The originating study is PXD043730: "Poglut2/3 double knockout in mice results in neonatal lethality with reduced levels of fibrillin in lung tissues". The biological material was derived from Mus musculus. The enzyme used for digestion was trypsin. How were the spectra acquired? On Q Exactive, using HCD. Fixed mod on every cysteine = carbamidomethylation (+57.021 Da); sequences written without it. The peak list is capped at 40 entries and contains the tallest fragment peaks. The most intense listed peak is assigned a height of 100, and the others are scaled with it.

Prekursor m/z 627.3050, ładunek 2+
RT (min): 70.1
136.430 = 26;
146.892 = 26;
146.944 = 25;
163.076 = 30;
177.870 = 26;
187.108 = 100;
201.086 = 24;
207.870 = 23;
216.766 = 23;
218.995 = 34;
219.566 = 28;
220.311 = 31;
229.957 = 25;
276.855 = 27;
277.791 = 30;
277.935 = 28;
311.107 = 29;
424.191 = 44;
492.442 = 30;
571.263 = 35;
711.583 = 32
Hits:
#1 M[Oxidation]YIFFTTFAP (90%)
Modifications: oxidation on M1
Monoisotopic mass: 1252.5838 Da
Precursor mass error: +9.3 ppm
Share of listed intensity explained: 31%
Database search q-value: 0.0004
Protein match: Fibulin-2 (Fbln2, P37889)
Protein positions: 1212-1221
Measured neutral mass: 1252.595 Da
Order not fixed by the main ion series: M1-Y2, F5-F8, A9-P10
Fragment matches:
mz,ion
187.11,y2
424.19,b3
571.26,b4
311.11,b2